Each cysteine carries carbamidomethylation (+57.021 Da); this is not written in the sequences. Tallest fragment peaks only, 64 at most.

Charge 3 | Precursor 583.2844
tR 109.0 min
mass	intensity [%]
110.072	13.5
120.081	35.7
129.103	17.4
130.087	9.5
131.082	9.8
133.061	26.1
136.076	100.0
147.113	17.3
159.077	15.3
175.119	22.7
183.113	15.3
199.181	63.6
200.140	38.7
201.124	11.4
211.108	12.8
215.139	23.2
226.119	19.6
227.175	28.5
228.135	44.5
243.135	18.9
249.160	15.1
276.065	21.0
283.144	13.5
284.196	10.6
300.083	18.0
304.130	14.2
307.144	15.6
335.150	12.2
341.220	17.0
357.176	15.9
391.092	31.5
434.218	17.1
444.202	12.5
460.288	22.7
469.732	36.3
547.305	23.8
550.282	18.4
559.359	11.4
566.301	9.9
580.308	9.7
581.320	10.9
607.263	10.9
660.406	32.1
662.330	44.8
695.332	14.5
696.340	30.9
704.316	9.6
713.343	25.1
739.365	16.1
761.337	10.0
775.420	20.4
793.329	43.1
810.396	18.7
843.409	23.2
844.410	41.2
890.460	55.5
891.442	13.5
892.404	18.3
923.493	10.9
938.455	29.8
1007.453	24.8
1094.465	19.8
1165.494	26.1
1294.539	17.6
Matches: {"ILNLEASDVGEYHCK": "99%"}
Molecular formula: C75H118N20O26S | Protein's organism: Homo sapiens
Fragment matches: 147.113 -> y1, 307.144 -> y2, 444.202 -> y3, 607.263 -> y4, 793.329 -> y6, 892.404 -> y7, 1094.465 -> y9, 1165.494 -> y10, 1294.539 -> y11, 704.316 -> y12^2, 761.337 -> y13^2, 227.175 -> b2, 341.220 -> b3, 129.103 -> y1-H2O, 130.087 -> y1-NH3, 199.181 -> a2, 357.176 -> internal-NLE, 110.072 -> immonium H, 136.076 -> immonium Y

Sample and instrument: This one is from Homo sapiens. Conditions of this sample: run type: pooled QC; method: Q Exactive HF-X, label-free data-dependent acquisition, unfractionated. Proteins were subjected to digestion with trypsin. The data were collected using HCD fragmentation.